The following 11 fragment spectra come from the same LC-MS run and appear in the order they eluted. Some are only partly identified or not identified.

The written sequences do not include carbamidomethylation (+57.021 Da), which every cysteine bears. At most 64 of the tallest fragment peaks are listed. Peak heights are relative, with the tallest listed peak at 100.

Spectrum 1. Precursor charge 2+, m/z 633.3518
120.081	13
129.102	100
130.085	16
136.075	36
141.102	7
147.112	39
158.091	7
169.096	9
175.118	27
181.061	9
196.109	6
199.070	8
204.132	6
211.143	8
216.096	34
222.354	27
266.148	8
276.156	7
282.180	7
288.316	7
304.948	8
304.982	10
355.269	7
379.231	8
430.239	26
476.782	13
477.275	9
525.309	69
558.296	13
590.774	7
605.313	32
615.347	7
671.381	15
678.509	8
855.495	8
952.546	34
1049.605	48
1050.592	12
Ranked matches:
#1 SQPPALLQPGTR via the M+1 peak - 0.99
Assigned peaks:
120.081	13	?
129.102	100	?
130.085	16	?
136.075	36	?
141.102	7	internal PA-CO
147.112	39	?
158.091	7	y1-NH3
169.096	9	internal PA
175.118	27	y1
181.061	9	?
196.109	6	?
199.070	8	b2-NH3
204.132	6	?
211.143	8	?
216.096	34	b2
222.354	27	?
266.148	8	internal PPA
276.156	7	?
282.180	7	internal PAL
288.316	7	?
304.948	8	?
304.982	10	?
355.269	7	?
379.231	8	internal PPAL
430.239	26	y4
476.782	13	y9²⁺
477.275	9	?
525.309	69	y10²⁺
558.296	13	y5
590.774	7	?
605.313	32	?
615.347	7	?
671.381	15	y6
678.509	8	?
855.495	8	y8
952.546	34	y9
1049.605	48	y10
1050.592	12	?

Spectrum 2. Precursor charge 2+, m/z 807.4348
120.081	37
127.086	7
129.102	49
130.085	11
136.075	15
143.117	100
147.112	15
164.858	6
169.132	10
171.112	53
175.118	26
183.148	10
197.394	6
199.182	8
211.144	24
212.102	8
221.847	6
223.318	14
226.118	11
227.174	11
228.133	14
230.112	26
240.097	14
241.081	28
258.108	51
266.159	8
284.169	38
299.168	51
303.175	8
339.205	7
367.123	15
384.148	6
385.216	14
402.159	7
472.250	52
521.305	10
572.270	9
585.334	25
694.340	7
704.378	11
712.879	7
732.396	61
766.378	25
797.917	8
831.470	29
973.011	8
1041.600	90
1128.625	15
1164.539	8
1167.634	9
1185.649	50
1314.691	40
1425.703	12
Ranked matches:
#1 AVQEGSPLVFLSTHK via the M+1 peak - 0.99
Assigned peaks:
120.081	37	imm. F
127.086	7	?
129.102	49	y1-H2O
130.085	11	y1-NH3
136.075	15	?
143.117	100	a2
147.112	15	y1
164.858	6	?
169.132	10	?
171.112	53	b2
175.118	26	?
183.148	10	internal PL-CO
197.394	6	?
199.182	8	?
211.144	24	internal PL
212.102	8	?
221.847	6	?
223.318	14	?
226.118	11	?
227.174	11	?
228.133	14	internal VQ
230.112	26	internal QE-CO
240.097	14	internal QE-H2O
241.081	28	?
258.108	51	internal QE
266.159	8	y2-H2O
284.169	38	y2
299.168	51	b3
303.175	8	?
339.205	7	?
367.123	15	?
384.148	6	?
385.216	14	y3
402.159	7	internal QEGS
472.250	52	y4
521.305	10	y9²⁺
572.270	9	b6
585.334	25	y5
694.340	7	?
704.378	11	?
712.879	7	y13-H2O²⁺
732.396	61	y6
766.378	25	?
797.917	8	precursor-H2O²⁺
831.470	29	y7
973.011	8	?
1041.600	90	y9
1128.625	15	y10
1164.539	8	?
1167.634	9	y11-H2O
1185.649	50	y11
1314.691	40	y12
1425.703	12	y13-NH3

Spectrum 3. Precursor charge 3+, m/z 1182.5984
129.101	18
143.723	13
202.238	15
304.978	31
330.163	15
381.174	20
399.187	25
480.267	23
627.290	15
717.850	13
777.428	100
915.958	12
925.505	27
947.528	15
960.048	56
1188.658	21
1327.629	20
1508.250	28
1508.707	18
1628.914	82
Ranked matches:
#1 ESLSLPSHPLEHLGPALGGGGGGNTSSSGLPLSPAHR via the M+2 peak - 0.55
#2 none of these - 0.45
Assigned peaks:
129.101	18	?
143.723	13	?
202.238	15	?
304.978	31	?
330.163	15	b3
381.174	20	?
399.187	25	b4-H2O
480.267	23	y4
627.290	15	?
717.850	13	?
777.428	100	y7
915.958	12	?
925.505	27	?
947.528	15	y9
960.048	56	?
1188.658	21	?
1327.629	20	b29²⁺
1508.250	28	?
1508.707	18	?
1628.914	82	?

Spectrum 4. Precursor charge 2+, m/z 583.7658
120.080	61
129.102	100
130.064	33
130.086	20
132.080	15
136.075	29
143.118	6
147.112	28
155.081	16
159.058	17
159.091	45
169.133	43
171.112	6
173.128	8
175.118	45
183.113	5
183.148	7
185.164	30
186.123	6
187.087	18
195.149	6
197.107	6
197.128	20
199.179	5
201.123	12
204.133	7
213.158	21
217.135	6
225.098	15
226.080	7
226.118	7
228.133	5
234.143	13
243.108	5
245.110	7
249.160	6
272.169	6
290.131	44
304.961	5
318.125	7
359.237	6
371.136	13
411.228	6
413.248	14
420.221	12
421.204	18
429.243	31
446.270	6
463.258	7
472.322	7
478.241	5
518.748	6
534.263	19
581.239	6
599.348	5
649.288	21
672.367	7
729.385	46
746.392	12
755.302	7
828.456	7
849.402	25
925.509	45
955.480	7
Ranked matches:
#1 MWSLN[Deamidated]NWSK - 0.95
Assigned peaks:
120.080	61	?
129.102	100	y1-H2O
130.064	33	?
130.086	20	y1-NH3
132.080	15	?
136.075	29	?
143.118	6	?
147.112	28	y1
155.081	16	?
159.058	17	?
159.091	45	imm. W
169.133	43	?
171.112	6	?
173.128	8	?
175.118	45	?
183.113	5	?
183.148	7	?
185.164	30	?
186.123	6	?
187.087	18	?
195.149	6	?
197.107	6	?
197.128	20	?
199.179	5	?
201.123	12	?
204.133	7	?
213.158	21	?
217.135	6	?
225.098	15	?
226.080	7	?
226.118	7	?
228.133	5	?
234.143	13	y2
243.108	5	?
245.110	7	?
249.160	6	?
272.169	6	?
290.131	44	a2
304.961	5	?
318.125	7	b2
359.237	6	?
371.136	13	?
411.228	6	?
413.248	14	?
420.221	12	y3
421.204	18	?
429.243	31	?
446.270	6	?
463.258	7	?
472.322	7	?
478.241	5	?
518.748	6	?
534.263	19	y4
581.239	6	?
599.348	5	?
649.288	21	y5
672.367	7	?
729.385	46	?
746.392	12	?
755.302	7	?
828.456	7	?
849.402	25	y7
925.509	45	?
955.480	7	?

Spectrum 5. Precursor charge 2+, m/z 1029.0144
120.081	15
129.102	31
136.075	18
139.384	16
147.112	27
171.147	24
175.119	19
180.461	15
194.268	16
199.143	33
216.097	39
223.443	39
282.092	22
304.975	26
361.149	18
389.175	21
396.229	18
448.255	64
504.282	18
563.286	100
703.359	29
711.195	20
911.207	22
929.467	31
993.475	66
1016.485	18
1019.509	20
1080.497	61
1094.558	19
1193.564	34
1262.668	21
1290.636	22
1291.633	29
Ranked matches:
#1 VVSQYSSLLSPM[Oxidation]SVN[Deamidated]AVMK - 0.85
#2 none of these - 0.15
Assigned peaks:
120.081	15	?
129.102	31	y1-H2O
136.075	18	imm. Y
139.384	16	?
147.112	27	y1
171.147	24	a2
175.119	19	?
180.461	15	?
194.268	16	?
199.143	33	b2
216.097	39	internal SQ
223.443	39	?
282.092	22	?
304.975	26	?
361.149	18	?
389.175	21	?
396.229	18	?
448.255	64	y4
504.282	18	?
563.286	100	y5
703.359	29	?
711.195	20	?
911.207	22	?
929.467	31	y9-CH4SO
993.475	66	y9
1016.485	18	?
1019.509	20	?
1080.497	61	y10
1094.558	19	?
1193.564	34	?
1262.668	21	?
1290.636	22	b12-H2O
1291.633	29	b12-NH3

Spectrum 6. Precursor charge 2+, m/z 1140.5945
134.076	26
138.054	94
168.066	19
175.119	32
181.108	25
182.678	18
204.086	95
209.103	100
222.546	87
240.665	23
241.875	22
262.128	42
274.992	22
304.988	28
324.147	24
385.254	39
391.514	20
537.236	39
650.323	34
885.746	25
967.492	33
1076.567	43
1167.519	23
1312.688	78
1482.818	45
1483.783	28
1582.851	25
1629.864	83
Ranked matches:
#1 HAAQELFGIHVAEVTYQPLR via the M+1 peak - 0.90
Assigned peaks:
134.076	26	?
138.054	94	?
168.066	19	?
175.119	32	y1
181.108	25	a2
182.678	18	?
204.086	95	?
209.103	100	b2
222.546	87	?
240.665	23	?
241.875	22	?
262.128	42	b3-H2O
274.992	22	?
304.988	28	?
324.147	24	?
385.254	39	y3
391.514	20	?
537.236	39	b5
650.323	34	b6
885.746	25	?
967.492	33	b9
1076.567	43	y9
1167.519	23	?
1312.688	78	y11
1482.818	45	y13
1483.783	28	?
1582.851	25	?
1629.864	83	y14

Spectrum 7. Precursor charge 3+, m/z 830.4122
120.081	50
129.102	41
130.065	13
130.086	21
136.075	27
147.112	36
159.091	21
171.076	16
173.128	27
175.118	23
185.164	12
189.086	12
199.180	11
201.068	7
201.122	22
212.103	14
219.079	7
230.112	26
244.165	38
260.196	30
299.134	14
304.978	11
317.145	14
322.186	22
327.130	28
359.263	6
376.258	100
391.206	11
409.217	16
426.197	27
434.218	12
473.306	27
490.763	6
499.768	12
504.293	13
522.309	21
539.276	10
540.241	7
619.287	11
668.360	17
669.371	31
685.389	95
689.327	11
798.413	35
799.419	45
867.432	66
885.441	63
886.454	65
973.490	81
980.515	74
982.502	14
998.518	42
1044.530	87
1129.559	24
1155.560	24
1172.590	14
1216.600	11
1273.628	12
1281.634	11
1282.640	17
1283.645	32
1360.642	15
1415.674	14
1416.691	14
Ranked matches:
#1 LAHSLFESIMSTQASSNPN[Deamidated]NVLK - 0.80
#2 LAHSLFESIMSTQASSNPNN[Deamidated]VLK - 0.15
Assigned peaks under the best match:
120.081	50	imm. F
129.102	41	y1-H2O
130.065	13	?
130.086	21	y1-NH3
136.075	27	?
147.112	36	y1
159.091	21	?
171.076	16	internal ST-H2O
173.128	27	internal SL-CO
175.118	23	?
185.164	12	?
189.086	12	internal ST
199.180	11	?
201.068	7	internal MS-H2O
201.122	22	internal SL
212.103	14	internal NP
219.079	7	internal MS
230.112	26	internal TQ
244.165	38	?
260.196	30	y2
299.134	14	internal SNP
304.978	11	?
317.145	14	internal STQ
322.186	22	b3
327.130	28	internal NPN[Deamidated]
359.263	6	y3
376.258	100	?
391.206	11	b4-H2O
409.217	16	b4
426.197	27	internal PN[Deamidated]NV
434.218	12	b8-H2O²⁺
473.306	27	y4
490.763	6	b9-H2O²⁺
499.768	12	b9²⁺
504.293	13	b5-H2O
522.309	21	b5
539.276	10	internal PN[Deamidated]NVL
540.241	7	?
619.287	11	?
668.360	17	y6-NH3
669.371	31	b6
685.389	95	y6
689.327	11	?
798.413	35	b7
799.419	45	y7
867.432	66	b8-H2O
885.441	63	b8
886.454	65	y8
973.490	81	y9
980.515	74	b9-H2O
982.502	14	?
998.518	42	b9
1044.530	87	y10
1129.559	24	b10
1155.560	24	y11-NH3
1172.590	14	y11
1216.600	11	b11
1273.628	12	y12
1281.634	11	?
1282.640	17	?
1283.645	32	?
1360.642	15	?
1415.674	14	?
1416.691	14	?

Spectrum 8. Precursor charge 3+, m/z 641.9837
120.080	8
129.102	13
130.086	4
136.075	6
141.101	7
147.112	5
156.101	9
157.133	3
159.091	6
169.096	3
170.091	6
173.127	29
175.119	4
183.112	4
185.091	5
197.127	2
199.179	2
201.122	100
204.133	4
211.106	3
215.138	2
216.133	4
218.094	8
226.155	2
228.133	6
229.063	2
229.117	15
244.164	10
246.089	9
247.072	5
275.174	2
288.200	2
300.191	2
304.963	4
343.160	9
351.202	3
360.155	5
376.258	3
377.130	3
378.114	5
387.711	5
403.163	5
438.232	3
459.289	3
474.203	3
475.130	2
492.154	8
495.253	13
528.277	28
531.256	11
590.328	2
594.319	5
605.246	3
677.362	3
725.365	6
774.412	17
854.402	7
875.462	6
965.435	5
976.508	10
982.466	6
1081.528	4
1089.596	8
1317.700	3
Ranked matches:
#1 DINMMDILTTPSMSKPK via the M+2 peak - 0.99
Assigned peaks:
120.080	8	?
129.102	13	y1-H2O
130.086	4	y1-NH3
136.075	6	?
141.101	7	?
147.112	5	y1
156.101	9	?
157.133	3	?
159.091	6	?
169.096	3	?
170.091	6	?
173.127	29	?
175.119	4	?
183.112	4	?
185.091	5	internal PS
197.127	2	internal LT-H2O
199.179	2	?
201.122	100	a2
204.133	4	?
211.106	3	b2-H2O
215.138	2	internal LT
216.133	4	internal SK
218.094	8	internal NM-CO
226.155	2	y2-H2O
228.133	6	internal IN
229.063	2	?
229.117	15	b2
244.164	10	y2
246.089	9	internal NM
247.072	5	internal MD
275.174	2	?
288.200	2	?
300.191	2	?
304.963	4	?
343.160	9	b3
351.202	3	?
360.155	5	internal MDI
376.258	3	?
377.130	3	internal NMM
378.114	5	internal MMD
387.711	5	y7²⁺
403.163	5	internal PSMS
438.232	3	y8²⁺
459.289	3	y4
474.203	3	b4
475.130	2	?
492.154	8	internal NMMD
495.253	13	?
528.277	28	?
531.256	11	internal PSMSK
590.328	2	y5
594.319	5	?
605.246	3	b5
677.362	3	y6
725.365	6	?
774.412	17	y7
854.402	7	?
875.462	6	y8
965.435	5	?
976.508	10	y9
982.466	6	?
1081.528	4	?
1089.596	8	y10
1317.700	3	y12

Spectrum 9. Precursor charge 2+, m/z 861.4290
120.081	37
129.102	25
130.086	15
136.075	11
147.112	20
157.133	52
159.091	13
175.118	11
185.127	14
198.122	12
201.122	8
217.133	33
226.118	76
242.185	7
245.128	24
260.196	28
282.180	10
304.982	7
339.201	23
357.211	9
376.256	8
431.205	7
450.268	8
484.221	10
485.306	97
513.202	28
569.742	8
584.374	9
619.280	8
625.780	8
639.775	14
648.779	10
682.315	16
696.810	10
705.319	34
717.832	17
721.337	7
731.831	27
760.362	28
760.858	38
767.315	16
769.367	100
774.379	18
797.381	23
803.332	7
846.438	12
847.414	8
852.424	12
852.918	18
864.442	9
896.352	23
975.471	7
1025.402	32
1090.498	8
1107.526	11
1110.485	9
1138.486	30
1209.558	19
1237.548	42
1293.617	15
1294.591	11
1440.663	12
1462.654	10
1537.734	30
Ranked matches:
#1 ALPFWNEEIVPQIK, carrying a calcium ion in place of two protons (+37.947 Da) at an undetermined site - 0.90
Assigned peaks:
120.081	37	imm. F
129.102	25	y1-H2O
130.086	15	y1-NH3
136.075	11	?
147.112	20	y1
157.133	52	a2
159.091	13	imm. W
175.118	11	?
185.127	14	b2
198.122	12	internal PQ-CO
201.122	8	?
217.133	33	internal PF-CO
226.118	76	internal PQ
242.185	7	y2-H2O
245.128	24	internal PF
260.196	28	y2
282.180	10	b3
304.982	7	?
339.201	23	internal PQI
357.211	9	?
376.256	8	?
431.205	7	internal PFW
450.268	8	?
484.221	10	?
485.306	97	y4
513.202	28	?
569.742	8	?
584.374	9	y5
619.280	8	?
625.780	8	?
639.775	14	?
648.779	10	?
682.315	16	?
696.810	10	?
705.319	34	?
717.832	17	?
721.337	7	?
731.831	27	?
760.362	28	y12-H2O²⁺
760.858	38	y12-NH3²⁺
767.315	16	?
769.367	100	y12²⁺
774.379	18	?
797.381	23	?
803.332	7	?
846.438	12	y7-H2O
847.414	8	y7-NH3
852.424	12	precursor-H2O²⁺
852.918	18	precursor-NH3²⁺
864.442	9	y7
896.352	23	?
975.471	7	y8-H2O
1025.402	32	b8
1090.498	8	y9-NH3
1107.526	11	y9
1110.485	9	a9
1138.486	30	b9
1209.558	19	a10
1237.548	42	b10
1293.617	15	y10
1294.591	11	?
1440.663	12	y11
1462.654	10	b12
1537.734	30	y12

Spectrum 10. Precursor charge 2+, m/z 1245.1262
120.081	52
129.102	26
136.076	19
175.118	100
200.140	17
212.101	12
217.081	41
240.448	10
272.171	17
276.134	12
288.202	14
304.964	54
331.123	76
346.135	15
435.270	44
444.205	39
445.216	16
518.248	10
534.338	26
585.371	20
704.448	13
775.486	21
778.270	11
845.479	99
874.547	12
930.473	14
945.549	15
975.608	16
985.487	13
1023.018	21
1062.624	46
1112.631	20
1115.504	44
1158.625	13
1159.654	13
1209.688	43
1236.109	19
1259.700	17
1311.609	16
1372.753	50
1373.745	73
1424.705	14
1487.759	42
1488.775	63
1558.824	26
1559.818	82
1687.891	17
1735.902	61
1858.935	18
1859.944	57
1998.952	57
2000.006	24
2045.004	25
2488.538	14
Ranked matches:
#1 SENLGQGDKADYFSTVAAVVFLR via the M+2 peak - 0.99
Assigned peaks:
120.081	52	imm. F
129.102	26	?
136.076	19	imm. Y
175.118	100	y1
200.140	17	internal KA
212.101	12	?
217.081	41	b2
240.448	10	?
272.171	17	?
276.134	12	?
288.202	14	y2
304.964	54	?
331.123	76	b3
346.135	15	?
435.270	44	y3
444.205	39	b4
445.216	16	?
518.248	10	?
534.338	26	y4
585.371	20	?
704.448	13	y6
775.486	21	y7
778.270	11	?
845.479	99	?
874.547	12	y8
930.473	14	?
945.549	15	?
975.608	16	y9
985.487	13	y18-NH3²⁺
1023.018	21	?
1062.624	46	y10
1112.631	20	?
1115.504	44	b11
1158.625	13	?
1159.654	13	?
1209.688	43	y11
1236.109	19	?
1259.700	17	?
1311.609	16	?
1372.753	50	y12
1373.745	73	y12 iso1
1424.705	14	?
1487.759	42	?
1488.775	63	?
1558.824	26	y14
1559.818	82	y14 iso1
1687.891	17	?
1735.902	61	?
1858.935	18	y17
1859.944	57	y17 iso1
1998.952	57	?
2000.006	24	?
2045.004	25	?
2488.538	14	?

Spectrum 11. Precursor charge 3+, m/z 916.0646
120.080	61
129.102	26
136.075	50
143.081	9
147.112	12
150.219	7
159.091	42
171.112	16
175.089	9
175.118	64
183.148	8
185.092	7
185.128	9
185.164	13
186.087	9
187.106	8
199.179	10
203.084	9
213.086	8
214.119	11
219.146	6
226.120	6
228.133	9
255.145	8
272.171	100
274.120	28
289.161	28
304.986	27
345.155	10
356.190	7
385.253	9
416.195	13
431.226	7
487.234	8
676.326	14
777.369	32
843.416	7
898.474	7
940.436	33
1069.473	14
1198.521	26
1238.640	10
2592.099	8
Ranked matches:
#1 MAAAAAWGLGQWDSMEEYTCMIPR via the M+1 peak - 0.99
Assigned peaks:
120.080	61	?
129.102	26	?
136.075	50	imm. Y
143.081	9	internal AA
147.112	12	?
150.219	7	?
159.091	42	imm. W
171.112	16	internal GL
175.089	9	a2
175.118	64	y1
183.148	8	?
185.092	7	?
185.128	9	?
185.164	13	?
186.087	9	internal GQ
187.106	8	?
199.179	10	?
203.084	9	b2
213.086	8	?
214.119	11	internal AAA
219.146	6	?
226.120	6	?
228.133	9	internal GLG
255.145	8	y2-NH3
272.171	100	y2
274.120	28	b3
289.161	28	?
304.986	27	?
345.155	10	b4
356.190	7	internal GLGQ
385.253	9	y3
416.195	13	b5
431.226	7	?
487.234	8	b6
676.326	14	y5
777.369	32	y6
843.416	7	b9
898.474	7	?
940.436	33	y7
1069.473	14	y8
1198.521	26	y9
1238.640	10	?
2592.099	8	?

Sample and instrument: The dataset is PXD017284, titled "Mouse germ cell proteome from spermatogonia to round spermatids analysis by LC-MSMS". The sample originates from Mus musculus. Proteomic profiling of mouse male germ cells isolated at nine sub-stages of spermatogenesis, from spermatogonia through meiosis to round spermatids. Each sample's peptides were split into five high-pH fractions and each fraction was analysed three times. Sample conditions: material: male germ cells; fraction: fraction 4. Peptides were generated by digestion with trypsin. Precursors were fragmented using HCD; instrument: Q Exactive HF.